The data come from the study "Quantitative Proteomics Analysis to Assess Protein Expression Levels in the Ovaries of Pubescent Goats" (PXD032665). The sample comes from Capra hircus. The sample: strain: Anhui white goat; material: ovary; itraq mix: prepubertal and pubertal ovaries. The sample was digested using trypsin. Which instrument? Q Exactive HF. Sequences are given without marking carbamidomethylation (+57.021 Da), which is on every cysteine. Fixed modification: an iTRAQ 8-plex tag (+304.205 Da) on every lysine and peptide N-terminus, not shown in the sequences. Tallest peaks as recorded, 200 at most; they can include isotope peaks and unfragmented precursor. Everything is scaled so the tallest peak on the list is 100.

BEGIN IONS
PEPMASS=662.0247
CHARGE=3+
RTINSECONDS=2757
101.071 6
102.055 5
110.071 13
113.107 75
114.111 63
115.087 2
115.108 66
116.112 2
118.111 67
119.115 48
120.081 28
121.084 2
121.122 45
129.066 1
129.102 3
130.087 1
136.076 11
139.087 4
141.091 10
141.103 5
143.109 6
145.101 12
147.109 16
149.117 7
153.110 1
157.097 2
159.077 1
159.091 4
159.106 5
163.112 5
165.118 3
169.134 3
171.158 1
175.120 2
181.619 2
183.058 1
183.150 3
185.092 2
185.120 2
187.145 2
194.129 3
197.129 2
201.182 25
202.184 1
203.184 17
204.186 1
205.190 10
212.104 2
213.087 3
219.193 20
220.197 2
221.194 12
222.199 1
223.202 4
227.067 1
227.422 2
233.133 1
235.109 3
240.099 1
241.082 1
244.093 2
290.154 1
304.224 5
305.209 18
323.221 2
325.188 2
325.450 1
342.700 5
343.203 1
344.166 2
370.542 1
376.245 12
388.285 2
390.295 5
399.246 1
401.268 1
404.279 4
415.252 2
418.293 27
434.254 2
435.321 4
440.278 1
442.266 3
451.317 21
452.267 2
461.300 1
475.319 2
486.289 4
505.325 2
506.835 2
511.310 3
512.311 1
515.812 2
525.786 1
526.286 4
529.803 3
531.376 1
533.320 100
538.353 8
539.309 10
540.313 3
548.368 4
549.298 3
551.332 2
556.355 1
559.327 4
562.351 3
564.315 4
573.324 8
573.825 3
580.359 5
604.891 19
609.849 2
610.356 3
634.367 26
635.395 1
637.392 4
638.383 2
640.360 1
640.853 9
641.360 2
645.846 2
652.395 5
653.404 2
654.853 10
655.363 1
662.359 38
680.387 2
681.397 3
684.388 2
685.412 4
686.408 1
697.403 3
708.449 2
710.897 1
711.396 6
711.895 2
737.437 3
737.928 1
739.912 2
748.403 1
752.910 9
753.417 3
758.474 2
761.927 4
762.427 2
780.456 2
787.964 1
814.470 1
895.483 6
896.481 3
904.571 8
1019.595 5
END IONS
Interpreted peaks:
113.107  tag reporter
118.111  tag reporter
115.108  tag reporter
114.111  tag reporter
119.115  tag reporter
121.122  tag reporter
451.317  y1
305.209  tag ion
376.245  b1
136.076  imm. Y
539.309  b2
538.353  y2
101.071  imm. Q
895.483  b5
102.055  imm. E
652.395  b3
685.412  y3
896.481  b5 iso1
540.313  b2 iso1
511.310  a2
653.404  b3 iso1
780.456  b4
116.112  tag reporter
814.470  y4
512.311  a2 iso1
Top hit: AYIQDFQEFSK - highly likely
Modifications: only the fixed ones | Chemical formula: C78[13C]14H138N20[15N]2O26 | Precursor error: -2.0 ppm | Intensity explained: 41% | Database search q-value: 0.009 | Measured neutral mass: 1983.052 Da